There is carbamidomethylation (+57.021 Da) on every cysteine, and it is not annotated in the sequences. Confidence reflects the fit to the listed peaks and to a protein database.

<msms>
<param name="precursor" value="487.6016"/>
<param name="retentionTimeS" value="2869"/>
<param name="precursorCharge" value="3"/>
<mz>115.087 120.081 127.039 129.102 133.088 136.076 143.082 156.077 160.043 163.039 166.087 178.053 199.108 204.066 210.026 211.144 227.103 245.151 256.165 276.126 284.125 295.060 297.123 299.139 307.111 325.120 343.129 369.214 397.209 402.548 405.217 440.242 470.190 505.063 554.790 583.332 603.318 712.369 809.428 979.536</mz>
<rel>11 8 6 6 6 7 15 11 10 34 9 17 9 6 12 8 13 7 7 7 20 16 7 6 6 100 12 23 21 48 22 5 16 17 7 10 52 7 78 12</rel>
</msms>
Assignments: 156.077 y(1) +H; 583.332 y(5); 712.369 y(6) +E; 809.428 y(7) +P; 405.217 y(7)++; 979.536 y(9) +GL; 554.790 y(10)++ +E; 603.318 y(11)++ +P; 402.548 y(11)+++; 440.242 y(12)+++ +L; 143.082 b(2) +AA; 256.165 b(3) +L; 115.087 a(2); 284.125 internal-PEG; 397.209 internal-LPEG
Interpretation: AALPEGLPEASRLH
Probability correct: 0.99
Modifications: none
Chemical formula: C64H105N19O20
Calculated mass: 1459.7783 Da
Mass error: +3.2 ppm
Bonds covered: 8 of 13
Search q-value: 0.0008
Source protein: Growth/differentiation factor 15 (GDF15, Q99988)
Protein's organism: Homo sapiens
Measured neutral mass: 1459.783 Da

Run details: The biological material was derived from Homo sapiens. Recorded for this sample: genotype: CPE knockout. The peptides were analyzed without enzymatic digestion. Data were collected on Orbitrap Exploris 480.